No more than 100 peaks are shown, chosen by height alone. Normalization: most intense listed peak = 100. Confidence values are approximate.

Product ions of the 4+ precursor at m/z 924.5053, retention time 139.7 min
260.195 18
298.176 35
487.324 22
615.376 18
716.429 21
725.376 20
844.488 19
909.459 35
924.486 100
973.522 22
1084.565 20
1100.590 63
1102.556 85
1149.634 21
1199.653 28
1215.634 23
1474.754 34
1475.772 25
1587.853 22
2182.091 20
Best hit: IVGNLLFASGQVPLSPETGQVIGTTIEEQTQQVLK
Confidence: very likely, 90%
Alternative assignments: none close
Mods: none
Formula: C164H272N42O54
Mass error: +2.5 ppm
Share of listed intensity explained: 69%
Bond coverage: 12 of 34
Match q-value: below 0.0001
Protein: RidA family protein (IGS65_001790, A0AAX1K384)
Taxon: Streptococcus mutans
Precursor neutral mass: 3693.992 Da
Stretches of unproven order: I1-Q11, P13-V21, G23-T25, Q32-V33, L34-K35
Peak labels: 1102.556: y9 | 1100.590: b11 | 298.176: internal-PLS | 1474.754: y13 | 1199.653: b12 | 1215.634: y10 | 1587.853: y14 | 973.522: y8 | 487.324: y4 | 716.429: y6 | 2182.091: y20-NH3 | 1084.565: y9-H2O | 844.488: y7 | 260.195: y2 | 615.376: y5

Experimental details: Sample from Streptococcus mutans serotype C. Recorded for this sample: material: cytoplasmic membrane; medium: Terleckyj defined medium; genotype: srtA deletion. The proteins had been digested by trypsin. Spectra were acquired on Q Exactive HF.